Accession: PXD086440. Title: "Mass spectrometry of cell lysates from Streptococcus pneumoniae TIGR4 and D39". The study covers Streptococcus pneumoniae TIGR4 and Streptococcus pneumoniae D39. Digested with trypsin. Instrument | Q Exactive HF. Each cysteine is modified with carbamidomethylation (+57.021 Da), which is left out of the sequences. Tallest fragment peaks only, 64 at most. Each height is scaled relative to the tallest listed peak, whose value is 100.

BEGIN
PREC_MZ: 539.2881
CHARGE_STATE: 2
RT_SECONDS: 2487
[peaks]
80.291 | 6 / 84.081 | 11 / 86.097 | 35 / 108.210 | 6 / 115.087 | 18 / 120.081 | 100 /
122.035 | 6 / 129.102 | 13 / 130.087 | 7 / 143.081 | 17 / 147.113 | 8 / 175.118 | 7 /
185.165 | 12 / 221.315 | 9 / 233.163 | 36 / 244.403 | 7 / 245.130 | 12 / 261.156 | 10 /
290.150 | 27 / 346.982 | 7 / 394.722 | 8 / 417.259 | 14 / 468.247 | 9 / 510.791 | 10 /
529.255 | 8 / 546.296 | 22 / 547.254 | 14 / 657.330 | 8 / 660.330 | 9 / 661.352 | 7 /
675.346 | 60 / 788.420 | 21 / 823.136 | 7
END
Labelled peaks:
y1 +K: 147.113
y3 +NR: 417.259
y4 +E: 546.296
y5 +E: 675.346
y6 +I: 788.420
y6++: 394.722
y7++ +F: 468.247
b2 +AA: 143.081
b3 +F: 290.150
y1-H2O: 129.102
y1-NH3: 130.087
y5-H2O: 657.330
a2: 115.087
K-NH3 immonium: 84.081
L/I immonium: 86.097
F immonium: 120.081
Assignment: AAFIEENRK [0.99]
Error: +0.2 ppm
Matched intensity: 69%
Source protein: DUF3042 domain-containing protein (SPD_0582, A0A0H2ZMX2)
Species: Streptococcus pneumoniae
Precursor neutral mass: 1076.562 Da
Residues whose order the peaks leave open: N7-R8